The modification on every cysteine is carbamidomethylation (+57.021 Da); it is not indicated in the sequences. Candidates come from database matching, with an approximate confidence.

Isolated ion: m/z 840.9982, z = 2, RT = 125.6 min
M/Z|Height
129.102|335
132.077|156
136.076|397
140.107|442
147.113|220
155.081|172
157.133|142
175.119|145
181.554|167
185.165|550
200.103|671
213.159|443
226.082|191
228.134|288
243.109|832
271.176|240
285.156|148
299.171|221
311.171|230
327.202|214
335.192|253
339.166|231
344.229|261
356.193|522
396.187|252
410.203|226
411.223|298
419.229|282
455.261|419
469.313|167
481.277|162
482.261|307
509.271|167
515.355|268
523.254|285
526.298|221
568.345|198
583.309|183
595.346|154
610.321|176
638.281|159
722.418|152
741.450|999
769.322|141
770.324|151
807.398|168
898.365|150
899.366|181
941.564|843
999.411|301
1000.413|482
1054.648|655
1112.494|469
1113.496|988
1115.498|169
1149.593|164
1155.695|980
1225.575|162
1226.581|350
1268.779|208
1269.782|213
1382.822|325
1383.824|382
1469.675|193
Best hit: GAAVNLTLVTPEK(prop)AIK
Assignment confidence: probable
Alternative assignments: none in contention
Modified residues: propionylation on K13 | Formula: C76H133N19O23 | Theoretical neutral mass: 1679.9822 Da | Explained intensity: 45% | Precursor neutral mass: 1679.982 Da | Order not shown by the fragments: G1-A3, V9-T10, P11-E12, K13-I15
Ion assignments:
147.113,y1
515.355,y4
741.450,y6
941.564,y8
1054.648,y9
1155.695,y10
1268.779,y11
1382.822,y12
200.103,b3
299.171,b4
526.298,b6
129.102,y1-H2O
396.187,b5-NH3
509.271,b6-NH3
610.321,b7-NH3
722.418,b8-H2O
271.176,a4
285.156,int. AVN
327.202,int. VNL
356.193,int. AAVN
411.223,int. PEK(prop)
482.261,int. PEK(prop)A
595.346,int. PEK(prop)AI
1269.782,y11 M+1
1383.824,y12 M+1

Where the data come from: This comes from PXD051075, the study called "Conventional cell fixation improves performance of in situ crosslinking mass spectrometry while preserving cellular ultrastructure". Species in the dataset: Escherichia coli and Homo sapiens. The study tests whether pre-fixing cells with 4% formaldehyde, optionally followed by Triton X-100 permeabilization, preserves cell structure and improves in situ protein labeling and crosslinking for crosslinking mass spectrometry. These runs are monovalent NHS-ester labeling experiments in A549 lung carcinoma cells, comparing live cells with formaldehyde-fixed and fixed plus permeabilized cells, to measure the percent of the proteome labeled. Sample details: strain: A549; material: cells; treatment: 4% formaldehyde fixation; dose: 1 mM labeling reagent; time: 30 min labeling; medium: Ham's F-12K with 10% FBS. Digestion protease: trypsin. Tandem mass spectra were obtained on Orbitrap Eclipse by means of HCD fragmentation.